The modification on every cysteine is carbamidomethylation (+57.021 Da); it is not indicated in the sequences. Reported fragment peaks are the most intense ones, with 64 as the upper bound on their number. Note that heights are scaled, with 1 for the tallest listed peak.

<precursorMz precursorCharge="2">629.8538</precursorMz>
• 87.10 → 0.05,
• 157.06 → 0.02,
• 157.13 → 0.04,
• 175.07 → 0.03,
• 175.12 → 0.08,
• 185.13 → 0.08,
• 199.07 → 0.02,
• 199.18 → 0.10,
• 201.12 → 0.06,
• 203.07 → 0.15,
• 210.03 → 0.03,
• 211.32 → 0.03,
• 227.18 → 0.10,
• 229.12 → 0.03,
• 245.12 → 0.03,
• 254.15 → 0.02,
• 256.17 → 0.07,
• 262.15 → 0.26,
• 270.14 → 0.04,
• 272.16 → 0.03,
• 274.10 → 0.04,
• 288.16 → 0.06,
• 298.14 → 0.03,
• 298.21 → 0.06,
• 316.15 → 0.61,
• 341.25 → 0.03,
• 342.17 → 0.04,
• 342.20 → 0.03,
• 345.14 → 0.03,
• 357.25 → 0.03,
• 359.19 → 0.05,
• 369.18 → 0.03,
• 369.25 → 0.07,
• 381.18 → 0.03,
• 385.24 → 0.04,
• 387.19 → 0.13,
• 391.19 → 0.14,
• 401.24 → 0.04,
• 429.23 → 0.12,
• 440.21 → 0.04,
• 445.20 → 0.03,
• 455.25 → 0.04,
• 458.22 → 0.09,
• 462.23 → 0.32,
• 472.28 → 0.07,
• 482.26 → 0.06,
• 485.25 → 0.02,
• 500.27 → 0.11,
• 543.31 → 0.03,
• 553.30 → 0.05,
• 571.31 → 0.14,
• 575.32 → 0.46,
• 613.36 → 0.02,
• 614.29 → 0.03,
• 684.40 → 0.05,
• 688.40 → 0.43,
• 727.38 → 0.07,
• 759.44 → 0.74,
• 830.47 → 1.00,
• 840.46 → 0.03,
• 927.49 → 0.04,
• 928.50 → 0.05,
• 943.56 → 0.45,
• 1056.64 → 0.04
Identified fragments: {"157.13": "internal LA-CO", "175.07": "a2", "175.12": "y1", "185.13": "internal LA", "199.18": "internal IL-CO", "201.12": "internal DI-CO", "203.07": "b2", "227.18": "internal IL", "229.12": "internal DI", "245.12": "y2-NH3", "256.17": "internal LAA", "262.15": "y2", "288.16": "a3", "298.14": "b3-H2O", "298.21": "internal ILA", "316.15": "b3", "342.20": "internal DIL", "369.25": "internal ILAA", "391.19": "y3", "401.24": "a4", "429.23": "b4", "445.20": "y4-NH3", "462.23": "y4", "472.28": "a5", "482.26": "b5-H2O", "500.27": "b5", "543.31": "a6", "553.30": "b6-H2O", "571.31": "b6", "575.32": "y5", "684.40": "b7", "688.40": "y6", "759.44": "y7", "830.47": "y8", "943.56": "y9", "1056.64": "y10"}
Assignment: SDILAALIAESR (0.99)
Mods: none
Chemical formula: C54H95N15O19
Mass error: +0.1 ppm
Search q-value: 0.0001
Protein: UDP-N-acetylmuramate--L-alanine ligase (murC, P74528)
Position in protein: 147-158
Residues whose order the peaks leave open: S1-D2
Probable co-eluting peptide: ESLSILEYFR, 2+, precursor 628.83. Ions: y3 485.25, y4 614.29, y5 727.38, y6 840.46, y7 927.49

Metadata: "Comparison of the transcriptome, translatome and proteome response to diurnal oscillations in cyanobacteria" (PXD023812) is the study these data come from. In terms of species, the sample is from Synechocystis sp. PCC 6803 substr. GT-I. Sample conditions: strain: PCC 6803 substrain GT-I; material: cells; medium: BG-11; setting: turbidostat photobioreactor, artificial day-night light regime, 7% CO2. For digestion, trypsin was used. Acquired on Q Exactive HF with HCD.